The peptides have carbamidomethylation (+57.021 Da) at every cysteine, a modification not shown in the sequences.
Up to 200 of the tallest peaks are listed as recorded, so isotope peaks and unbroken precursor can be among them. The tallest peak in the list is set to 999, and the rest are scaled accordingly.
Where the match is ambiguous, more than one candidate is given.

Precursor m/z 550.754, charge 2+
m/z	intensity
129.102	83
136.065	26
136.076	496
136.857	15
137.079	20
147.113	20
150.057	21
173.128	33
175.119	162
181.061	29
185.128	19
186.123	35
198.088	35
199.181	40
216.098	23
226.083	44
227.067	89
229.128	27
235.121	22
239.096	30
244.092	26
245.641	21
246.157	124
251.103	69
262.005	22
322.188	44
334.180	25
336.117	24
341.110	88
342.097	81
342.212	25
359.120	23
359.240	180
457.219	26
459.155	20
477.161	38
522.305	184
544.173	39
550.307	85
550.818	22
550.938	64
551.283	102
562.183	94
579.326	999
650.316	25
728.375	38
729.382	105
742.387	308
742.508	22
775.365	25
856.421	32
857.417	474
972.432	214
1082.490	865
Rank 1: QDDYGYIAR
Confidence: 99%
Formula: C48H69N13O17
Theoretical neutral mass: 1099.4934 Da
Share of listed intensity explained: 61%
Observed mass: 1099.493 Da
Ions assigned:
y1 +R: 175.119
y2 +A: 246.157
y3 +I: 359.240
y4 +Y: 522.305
y5 +G: 579.326
y6 +Y: 742.387
y7 +D: 857.417
b2 +QD: 244.092
b3 +D: 359.120
y2-NH3: 229.128
y3-NH3: 342.212
b2-H2O: 226.083
b2-NH3: 227.067
b3-H2O: 341.110
b3-NH3: 342.097
b5-NH3: 562.183
a2: 216.098
int(IA): 185.128
int(DYG): 336.117
immonium Y: 136.076
immonium Y M+1: 137.079

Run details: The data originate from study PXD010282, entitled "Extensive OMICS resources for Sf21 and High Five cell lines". The study's record names Spodoptera frugiperda and Trichoplusia ni. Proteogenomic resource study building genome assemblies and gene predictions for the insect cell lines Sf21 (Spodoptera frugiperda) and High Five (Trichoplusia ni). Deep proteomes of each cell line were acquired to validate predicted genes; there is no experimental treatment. Conditions of this sample: strain: High Five; material: cells; extract: tryptic peptides, high pH reversed-phase prefractionated; method: MaxQuant Andromeda peak list, HCD FTMS. Digestion enzyme: trypsin. These are deconvoluted peaks, so an ion of higher charge, the precursor included, can appear at its 1+ m/z.